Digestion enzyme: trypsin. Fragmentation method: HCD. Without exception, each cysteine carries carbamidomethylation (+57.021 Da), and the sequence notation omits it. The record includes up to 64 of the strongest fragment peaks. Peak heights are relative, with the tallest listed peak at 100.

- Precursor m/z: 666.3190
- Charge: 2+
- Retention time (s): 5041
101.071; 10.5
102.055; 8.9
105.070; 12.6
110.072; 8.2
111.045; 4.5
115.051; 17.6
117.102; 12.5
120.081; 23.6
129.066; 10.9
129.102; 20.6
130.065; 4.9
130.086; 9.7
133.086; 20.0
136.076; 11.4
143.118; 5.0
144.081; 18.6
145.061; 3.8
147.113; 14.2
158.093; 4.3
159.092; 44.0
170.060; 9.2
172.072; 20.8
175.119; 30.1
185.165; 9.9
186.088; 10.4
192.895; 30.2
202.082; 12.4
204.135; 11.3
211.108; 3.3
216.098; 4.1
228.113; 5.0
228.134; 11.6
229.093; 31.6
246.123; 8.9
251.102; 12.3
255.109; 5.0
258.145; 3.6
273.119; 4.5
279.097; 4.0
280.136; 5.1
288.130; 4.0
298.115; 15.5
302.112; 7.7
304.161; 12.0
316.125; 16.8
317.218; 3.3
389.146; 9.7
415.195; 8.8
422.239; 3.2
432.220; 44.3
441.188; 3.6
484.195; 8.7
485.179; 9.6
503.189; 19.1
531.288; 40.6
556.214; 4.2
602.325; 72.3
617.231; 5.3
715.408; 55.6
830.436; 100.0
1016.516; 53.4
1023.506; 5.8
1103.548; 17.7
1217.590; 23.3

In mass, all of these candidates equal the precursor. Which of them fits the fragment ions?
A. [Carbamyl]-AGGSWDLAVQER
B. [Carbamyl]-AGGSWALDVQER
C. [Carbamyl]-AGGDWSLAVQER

A.

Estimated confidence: secure
Fragment annotation:
y1: 175.12
y2: 304.16
y3: 432.22
y4: 531.29
y5: 602.33
y6: 715.41
y7: 830.44
y8: 1016.52
y9: 1103.55
y11: 1217.59
b1: 115.05
b2: 172.07
b3: 229.09
b4: 316.13
b6: 617.23
y1-NH3: 158.09
y3-NH3: 415.20
b4-H2O: 298.12
b5-H2O: 484.20
a4: 288.13
GS internal: 145.06
GGS internal: 202.08
VQ internal: 228.13
WD internal: 302.11
SWD internal: 389.15
imm Q: 101.07
imm E: 102.06
imm W: 159.09